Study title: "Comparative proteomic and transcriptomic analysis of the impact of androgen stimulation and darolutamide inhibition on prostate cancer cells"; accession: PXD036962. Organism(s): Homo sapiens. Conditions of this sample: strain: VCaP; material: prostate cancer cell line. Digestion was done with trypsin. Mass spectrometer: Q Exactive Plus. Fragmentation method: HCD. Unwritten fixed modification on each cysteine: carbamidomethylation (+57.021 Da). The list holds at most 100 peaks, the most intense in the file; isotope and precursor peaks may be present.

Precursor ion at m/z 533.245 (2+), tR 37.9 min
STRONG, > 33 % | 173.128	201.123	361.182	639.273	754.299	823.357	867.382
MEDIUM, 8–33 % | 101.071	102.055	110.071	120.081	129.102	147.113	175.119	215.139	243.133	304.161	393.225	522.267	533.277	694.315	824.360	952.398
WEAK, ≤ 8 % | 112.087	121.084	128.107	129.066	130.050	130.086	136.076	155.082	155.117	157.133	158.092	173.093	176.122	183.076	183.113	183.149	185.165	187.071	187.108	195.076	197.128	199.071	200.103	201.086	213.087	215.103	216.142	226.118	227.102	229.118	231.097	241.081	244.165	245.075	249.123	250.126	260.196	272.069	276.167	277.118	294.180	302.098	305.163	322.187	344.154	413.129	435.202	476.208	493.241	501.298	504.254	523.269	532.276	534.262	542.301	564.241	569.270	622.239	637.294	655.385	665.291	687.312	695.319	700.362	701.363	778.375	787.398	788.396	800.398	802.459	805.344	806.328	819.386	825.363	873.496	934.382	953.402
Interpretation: LEEGDEAFR, 99%
Molecular formula: C45H68N12O18
Theoretical neutral mass: 1064.4775 Da
Explained intensity: 30%
Backbone bonds with an ion: 8 of 8
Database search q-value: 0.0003
Stretches of unproven order: none
Peak identities:
102.055 → immonium E
112.087 → immonium R-NH3
120.081 → immonium F
121.084 → immonium F iso1
158.092 → y1-NH3
175.119 → y1
176.122 → y1 iso1
215.139 → a2
216.142 → a2 iso1
243.133 → b2
302.098 → int(EGD)
322.187 → y2
393.225 → y3
504.254 → y4-H2O
522.267 → y4
523.269 → y4 iso1
637.294 → y5
694.315 → y6
695.319 → y6 iso1
805.344 → y7-H2O
806.328 → y7-NH3
823.357 → y7
824.360 → y7 iso1
825.363 → y7 iso2
934.382 → y8-H2O
952.398 → y8
953.402 → y8 iso1